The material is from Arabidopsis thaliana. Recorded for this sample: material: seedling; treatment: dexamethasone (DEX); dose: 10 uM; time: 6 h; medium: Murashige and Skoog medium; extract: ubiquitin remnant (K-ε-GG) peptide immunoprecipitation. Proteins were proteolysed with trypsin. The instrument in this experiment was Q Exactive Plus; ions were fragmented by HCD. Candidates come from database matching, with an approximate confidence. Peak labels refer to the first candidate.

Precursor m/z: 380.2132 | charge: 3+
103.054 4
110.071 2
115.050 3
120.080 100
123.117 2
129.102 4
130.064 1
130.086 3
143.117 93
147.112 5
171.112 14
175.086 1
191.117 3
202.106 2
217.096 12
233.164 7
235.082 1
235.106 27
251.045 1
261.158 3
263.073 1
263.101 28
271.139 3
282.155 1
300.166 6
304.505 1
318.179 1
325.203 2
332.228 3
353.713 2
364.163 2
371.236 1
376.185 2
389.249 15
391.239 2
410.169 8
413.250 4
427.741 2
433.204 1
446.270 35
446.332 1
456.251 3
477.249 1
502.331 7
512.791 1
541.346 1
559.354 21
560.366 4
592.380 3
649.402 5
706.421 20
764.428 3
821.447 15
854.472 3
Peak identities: 120.080 -> imm F, 129.102 -> y_1-18, 130.086 -> y_1-17, 143.117 -> a_2, 147.112 -> y_1, 171.112 -> b_2, 233.164 -> internal LF-28, 235.106 -> internal FD-28, 261.158 -> internal LF, 263.101 -> internal FD, 300.166 -> b_3-18, 318.179 -> b_3, 353.713 -> y_5(2+), 371.236 -> y_2-18, 376.185 -> internal LFD, 389.249 -> y_2, 410.169 -> internal FDF, 413.250 -> internal LGK[GG], 433.204 -> b_4, 446.270 -> y_3, 541.346 -> y_4-18, 559.354 -> y_4, 706.421 -> y_5, 821.447 -> y_6
Peptide call: GLFDFLGK[GG]K
Estimated probability: 99%
Next best: none
Modified residues: a diglycine remnant of ubiquitin on K8
Formula: C54H83N13O14
Mass error: -0.4 ppm
Matched intensity: 84%
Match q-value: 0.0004
Measured neutral mass: 1137.618 Da
Order not shown by the fragments: G1-L2